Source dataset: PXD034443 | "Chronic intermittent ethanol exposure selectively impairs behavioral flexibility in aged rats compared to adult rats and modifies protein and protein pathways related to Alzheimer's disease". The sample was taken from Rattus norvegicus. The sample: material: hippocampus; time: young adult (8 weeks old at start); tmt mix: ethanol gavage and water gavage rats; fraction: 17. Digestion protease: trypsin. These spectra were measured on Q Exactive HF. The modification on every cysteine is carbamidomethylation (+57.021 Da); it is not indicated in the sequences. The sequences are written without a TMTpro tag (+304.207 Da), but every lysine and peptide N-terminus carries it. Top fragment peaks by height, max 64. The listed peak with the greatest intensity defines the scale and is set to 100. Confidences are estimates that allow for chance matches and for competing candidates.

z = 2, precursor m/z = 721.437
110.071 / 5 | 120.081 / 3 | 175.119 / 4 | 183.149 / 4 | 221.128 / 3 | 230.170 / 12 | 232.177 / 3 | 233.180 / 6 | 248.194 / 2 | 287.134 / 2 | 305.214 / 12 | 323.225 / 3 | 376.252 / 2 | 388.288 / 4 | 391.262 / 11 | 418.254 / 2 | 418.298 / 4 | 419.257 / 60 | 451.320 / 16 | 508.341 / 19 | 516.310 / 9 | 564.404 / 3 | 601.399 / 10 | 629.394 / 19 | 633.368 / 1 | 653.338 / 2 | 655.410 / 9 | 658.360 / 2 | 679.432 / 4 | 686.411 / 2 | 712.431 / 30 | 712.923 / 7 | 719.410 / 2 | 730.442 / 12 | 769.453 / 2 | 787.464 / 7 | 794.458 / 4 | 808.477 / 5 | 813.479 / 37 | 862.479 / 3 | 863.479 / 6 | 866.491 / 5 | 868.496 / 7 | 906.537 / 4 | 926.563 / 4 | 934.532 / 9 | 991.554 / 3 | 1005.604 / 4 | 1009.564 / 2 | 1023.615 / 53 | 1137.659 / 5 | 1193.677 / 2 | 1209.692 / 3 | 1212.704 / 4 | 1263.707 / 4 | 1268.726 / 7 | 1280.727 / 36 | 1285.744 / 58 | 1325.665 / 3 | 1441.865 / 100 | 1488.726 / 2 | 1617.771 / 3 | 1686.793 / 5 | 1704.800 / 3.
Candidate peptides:
1. NPITGFGK (prob. 99%)
Modifications: only the fixed ones
Chemical formula: C54[13C]14H110N12[15N]4O17
Calculated monoisotopic mass: 1440.8586 Da
Bonds covered: 7 of 7
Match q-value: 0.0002
Measured neutral mass: 1440.859 Da
Stretches of unproven order: none
Ion assignments:
mz,ion
120.081,F immonium
305.214,tag ion
391.262,a1
419.257,b1
451.320,y1
508.341,y2
516.310,b2
601.399,a3
629.394,b3
655.410,y3
712.431,y4
712.923,prec-17^2+
730.442,b4
769.453,b5-18
787.464,b5
813.479,y5
906.537,a6
926.563,y6
934.532,b6
991.554,b7
1005.604,y7-18
1023.615,y7
1441.865,prec